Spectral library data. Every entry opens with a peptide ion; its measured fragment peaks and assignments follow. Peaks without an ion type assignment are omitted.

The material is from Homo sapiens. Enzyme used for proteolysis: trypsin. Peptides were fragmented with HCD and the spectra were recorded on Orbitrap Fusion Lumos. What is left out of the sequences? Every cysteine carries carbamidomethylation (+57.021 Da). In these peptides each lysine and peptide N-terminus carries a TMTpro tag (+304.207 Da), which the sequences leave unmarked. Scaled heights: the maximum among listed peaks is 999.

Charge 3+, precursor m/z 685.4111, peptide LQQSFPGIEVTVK
120.081/264 [imm F]
143.118/39 [GI-CO internal]
155.082/187 [PG internal]
171.113/16 [GI internal]
173.129/62 [VT-CO internal]
183.113/38 [VT-H2O internal]
201.123/61 [VT internal]
211.108/27 [EV-H2O internal]
215.139/17 [IE-CO internal]
229.118/12 [EV internal]
243.134/51 [IE internal]
268.166/159 [PGI internal]
300.156/18 [GIE internal]
302.150/29 [FPG internal]
305.215/59 [intact tag]
390.304/34 [a1]
397.208/477 [PGIE internal]
418.299/236 [b1]
451.321/919 [y1]
496.277/67 [PGIEV internal]
518.363/13 [a2]
546.358/263 [b2]
550.389/499 [y2]
564.852/18 [y8-H2O^2]
573.857/64 [y8^2]
597.325/27 [PGIEVT internal]
633.427/26 [y3-H2O]
646.422/24 [a3]
651.437/752 [y3]
674.417/234 [b3]
732.495/20 [y4-H2O]
733.453/49 [a4]
743.438/347 [b4-H2O]
750.505/279 [y4]
761.449/501 [b4]
861.537/40 [y5-H2O]
879.547/220 [y5]
880.523/243 [a5]
890.506/311 [b5-H2O]
908.517/999 [b5]
992.632/20 [y6]
1049.653/49 [y7]
1062.591/226 [b7]
1128.696/16 [y8-H2O]
1146.705/122 [y8]
1175.675/65 [b8]
1304.719/68 [b9]
Probability correct: 99%